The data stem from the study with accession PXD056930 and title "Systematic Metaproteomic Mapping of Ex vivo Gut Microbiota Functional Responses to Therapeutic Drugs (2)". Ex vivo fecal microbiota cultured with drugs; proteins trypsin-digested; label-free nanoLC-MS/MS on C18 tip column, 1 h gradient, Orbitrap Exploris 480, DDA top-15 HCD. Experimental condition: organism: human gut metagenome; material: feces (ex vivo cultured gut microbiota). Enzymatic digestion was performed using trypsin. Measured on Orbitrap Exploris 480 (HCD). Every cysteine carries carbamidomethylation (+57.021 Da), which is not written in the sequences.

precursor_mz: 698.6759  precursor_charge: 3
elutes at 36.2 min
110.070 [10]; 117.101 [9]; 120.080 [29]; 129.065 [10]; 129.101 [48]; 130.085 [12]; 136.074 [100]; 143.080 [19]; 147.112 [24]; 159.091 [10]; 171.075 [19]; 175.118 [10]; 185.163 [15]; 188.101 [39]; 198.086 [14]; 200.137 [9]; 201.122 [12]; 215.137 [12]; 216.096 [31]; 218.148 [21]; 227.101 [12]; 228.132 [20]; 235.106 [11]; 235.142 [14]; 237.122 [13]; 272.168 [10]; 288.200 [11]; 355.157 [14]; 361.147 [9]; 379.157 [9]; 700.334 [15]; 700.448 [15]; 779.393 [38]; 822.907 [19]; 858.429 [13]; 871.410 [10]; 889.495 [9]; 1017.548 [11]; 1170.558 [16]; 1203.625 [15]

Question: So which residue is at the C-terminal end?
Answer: Lysine, symbol K.

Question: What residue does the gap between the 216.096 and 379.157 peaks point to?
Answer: The separation is 163.061, consistent with tyrosine (Y) at residue mass 163.063.

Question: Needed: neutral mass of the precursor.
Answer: 2093.006 Da; that is (m/z − 1.00728) times 3.

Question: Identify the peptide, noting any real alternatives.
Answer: NTYASPEQWQEKAETLAK
Confidence in the match: 99%

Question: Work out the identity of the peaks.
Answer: y1-18 = 129.101, y1-17 = 130.085, imm Y = 136.074, y1 = 147.112, imm W = 159.091, a2 = 188.101, b2-18 = 198.086, y2-18 = 200.137, y2-17 = 201.122, int(TL) = 215.137, b2 = 216.096, y2 = 218.148, int(PE) = 227.101, int(YA) = 235.106, int(PEQ) = 355.157, b3-18 = 361.147, b3 = 379.157, y13(2+) = 779.393, y14(2+) = 822.907, y15(2+) = 858.429, y8 = 889.495, y9 = 1017.548, y10 = 1203.625

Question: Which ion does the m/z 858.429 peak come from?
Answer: m/z 858.429 corresponds to y15(2+), i.e. the last 15 residues (ASPEQWQEKAETLAK), charge 2+.